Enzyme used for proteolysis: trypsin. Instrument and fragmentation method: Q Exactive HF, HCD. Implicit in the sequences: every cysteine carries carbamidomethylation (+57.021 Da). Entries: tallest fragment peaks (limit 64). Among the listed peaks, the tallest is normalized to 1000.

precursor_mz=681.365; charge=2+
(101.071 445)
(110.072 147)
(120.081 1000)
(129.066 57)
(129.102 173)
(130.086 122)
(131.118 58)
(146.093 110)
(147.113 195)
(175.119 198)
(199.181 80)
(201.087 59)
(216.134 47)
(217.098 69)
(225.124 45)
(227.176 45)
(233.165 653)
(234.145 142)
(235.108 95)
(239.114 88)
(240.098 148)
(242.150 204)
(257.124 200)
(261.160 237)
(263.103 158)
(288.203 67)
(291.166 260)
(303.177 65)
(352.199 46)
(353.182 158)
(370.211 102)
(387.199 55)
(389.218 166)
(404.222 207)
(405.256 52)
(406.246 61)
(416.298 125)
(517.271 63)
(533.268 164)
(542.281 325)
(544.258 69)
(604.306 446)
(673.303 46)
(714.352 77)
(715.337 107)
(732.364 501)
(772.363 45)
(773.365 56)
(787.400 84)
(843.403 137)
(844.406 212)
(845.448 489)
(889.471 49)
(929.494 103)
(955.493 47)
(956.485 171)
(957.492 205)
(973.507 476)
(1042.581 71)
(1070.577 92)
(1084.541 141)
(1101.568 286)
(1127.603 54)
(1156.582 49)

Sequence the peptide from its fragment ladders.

Neutral precursor mass: 1360.715 Da, from m/z 681.365 at charge 2+.

y series (read from the C-terminus; start 19.018, water plus a proton):
y1 175.119: +156.101 = R
y2 303.177: +128.058 = Q
y3 404.222: +101.045 = T
y4 533.268: +129.046 = E
y5 604.306: +71.038 = A
y6 732.364: +128.058 = Q
y7 845.448: +113.084 = L/I
y8 973.507: +128.059 = Q
y9 1101.568: +128.061 = Q
The gap from the last y ion to the whole peptide (MH+) is 260.15, which corresponds to possibly F + L/I

Here is the b series, read from the N-terminus and starting from a proton (1.007):
b2 261.160: +260.153 = possibly F + L/I
b3 389.218: +128.058 = Q
b4 517.271: +128.053 = Q

Sequence with mass gaps: <gap 260.153>QQLQAETQR. Leu and Ile weigh the same, so both are written L.

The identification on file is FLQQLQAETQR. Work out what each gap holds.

FL weighs 260.152, for the gap of 260.153.
Peptide mass: 1360.710 Da (calculated).

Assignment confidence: very strong, 99%
What each peak is:
Q immonium: 101.071
F immonium: 120.081
y1: 175.119
internal-AE: 201.087
a2: 233.165
internal-LQ: 242.150
internal-QQ: 257.124
b2: 261.160
y2: 303.177
internal-LQQ: 370.211
y3-17: 387.199
b3: 389.218
y3: 404.222
b4: 517.271
y4: 533.268
y9-18(2+): 542.281
y5: 604.306
y6-18: 714.352
y6-17: 715.337
y6: 732.364
y7: 845.448
y8-18: 955.493
y8-17: 956.485
y8-17 13C: 957.492
y8: 973.507
y9-17: 1084.541
y9: 1101.568